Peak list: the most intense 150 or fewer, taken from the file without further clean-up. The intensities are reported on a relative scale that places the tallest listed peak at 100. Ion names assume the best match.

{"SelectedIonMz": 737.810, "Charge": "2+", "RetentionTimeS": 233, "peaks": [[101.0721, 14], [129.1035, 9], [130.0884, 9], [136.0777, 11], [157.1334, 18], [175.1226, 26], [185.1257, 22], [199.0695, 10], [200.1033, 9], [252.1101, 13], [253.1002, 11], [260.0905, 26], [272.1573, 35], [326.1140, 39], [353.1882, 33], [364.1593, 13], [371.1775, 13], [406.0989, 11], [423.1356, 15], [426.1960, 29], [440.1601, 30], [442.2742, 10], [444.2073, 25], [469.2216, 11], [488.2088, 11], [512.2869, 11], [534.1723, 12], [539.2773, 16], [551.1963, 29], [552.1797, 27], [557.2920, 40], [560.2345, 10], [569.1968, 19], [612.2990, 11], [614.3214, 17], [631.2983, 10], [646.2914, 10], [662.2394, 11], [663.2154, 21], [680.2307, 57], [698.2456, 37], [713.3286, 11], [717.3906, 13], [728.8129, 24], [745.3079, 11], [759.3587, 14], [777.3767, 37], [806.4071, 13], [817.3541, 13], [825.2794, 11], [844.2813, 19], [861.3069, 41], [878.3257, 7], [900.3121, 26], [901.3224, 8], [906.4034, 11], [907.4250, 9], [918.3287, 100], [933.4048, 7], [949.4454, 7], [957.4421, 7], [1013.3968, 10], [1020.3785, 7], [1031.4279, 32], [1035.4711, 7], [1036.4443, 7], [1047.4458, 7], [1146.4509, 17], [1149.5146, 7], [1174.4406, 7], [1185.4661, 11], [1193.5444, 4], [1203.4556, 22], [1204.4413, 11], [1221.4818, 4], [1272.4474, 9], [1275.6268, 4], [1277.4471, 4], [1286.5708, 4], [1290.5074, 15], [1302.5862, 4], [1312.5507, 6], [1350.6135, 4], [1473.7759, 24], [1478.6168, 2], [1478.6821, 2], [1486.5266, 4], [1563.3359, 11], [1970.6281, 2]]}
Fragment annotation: 175.12: y1, 326.11: y2, 440.16: y3, 569.20: y4, 698.25: y5, 861.31: y6, 918.33: y7, 1031.43: y8, 1146.45: y9, 1203.46: y10, 1290.51: y11, 185.13: b2, 272.16: b3, 444.21: b5, 557.29: b6, 614.32: b7, 777.38: b8, 906.40: b9, 1035.47: b10, 1149.51: b11, 423.14: y3-17, 551.20: y4-18, 552.18: y4-17, 680.23: y5-18, 844.28: y6-17, 900.31: y7-18, 1013.40: y8-18, 1185.47: y10-18, 426.20: b5-18, 539.28: b6-18, 759.36: b8-18, 157.13: a2, 728.81: precursor-18^2, 260.09: internal-SGD, 136.08: imm(Y), 901.32: y7-18 13C
Top candidate: ALSGDLGYEENC(+47.98)R 90%
PTMs: trioxidation on C12
Molecular formula: C58H91N17O26S
Monoisotopic mass: 1473.6042 Da
Explained intensity: 64%
Cleavages seen: 11 of 12
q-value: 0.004
Observed mass: 1473.605 Da
Residues the ladder does not order: A1-L2

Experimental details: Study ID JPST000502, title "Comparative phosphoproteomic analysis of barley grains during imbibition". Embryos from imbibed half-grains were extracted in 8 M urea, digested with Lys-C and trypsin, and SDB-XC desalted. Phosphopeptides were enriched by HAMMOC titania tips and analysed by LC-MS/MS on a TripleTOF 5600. The sample: organism: Hordeum vulgare; strain: Golden Promise; material: embryo; extract: phosphopeptide enrichment (HAMMOC, titania). The proteins were cleaved with trypsin. The instrument in this experiment was TripleTOF 5600.